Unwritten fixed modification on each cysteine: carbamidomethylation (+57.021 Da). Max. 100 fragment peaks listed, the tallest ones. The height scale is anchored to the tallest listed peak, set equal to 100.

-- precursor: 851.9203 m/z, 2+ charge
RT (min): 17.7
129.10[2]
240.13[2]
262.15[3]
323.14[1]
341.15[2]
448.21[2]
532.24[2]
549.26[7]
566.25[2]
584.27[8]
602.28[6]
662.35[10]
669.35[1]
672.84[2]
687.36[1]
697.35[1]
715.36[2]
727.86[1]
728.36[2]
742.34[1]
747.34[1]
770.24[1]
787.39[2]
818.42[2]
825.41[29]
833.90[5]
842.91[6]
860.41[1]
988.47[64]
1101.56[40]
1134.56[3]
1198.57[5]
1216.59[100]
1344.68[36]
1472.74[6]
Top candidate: ETQKDIYYITGESR
Certainty: near certain, 99%
PTMs: none
Formula: C74H115N19O27
Mass error: +3.0 ppm
Intensity explained: 94%
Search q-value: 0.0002
From protein: Histidine kinase/HSP90-like ATPase domain-containing protein (PPAR00522_LOCUS4329, A0A7S0YC02)
Measured neutral mass: 1701.826 Da
Order not fixed by the main ion series: G11-E12, S13-R14
Annotated peaks:
262.15 → y2
341.15 → b3-H2O
448.21 → y4
532.24 → y5-NH3
549.26 → y5
584.27 → b5-H2O
602.28 → b5
662.35 → y6
672.84 → y11++
697.35 → b6-H2O
715.36 → b6
727.86 → y12-H2O++
728.36 → y12-NH3++
787.39 → y13++
825.41 → y7
842.91 → precursor-H2O++
860.41 → b7-H2O
988.47 → y8
1101.56 → y9
1198.57 → y10-H2O
1216.59 → y10
1344.68 → y11
1472.74 → y12

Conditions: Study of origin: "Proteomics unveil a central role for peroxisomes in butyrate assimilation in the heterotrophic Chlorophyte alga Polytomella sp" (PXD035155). The sample originates from Polytomella sp. SAG 198.80. The proteins were cleaved with trypsin. Spectra from Q Exactive HF.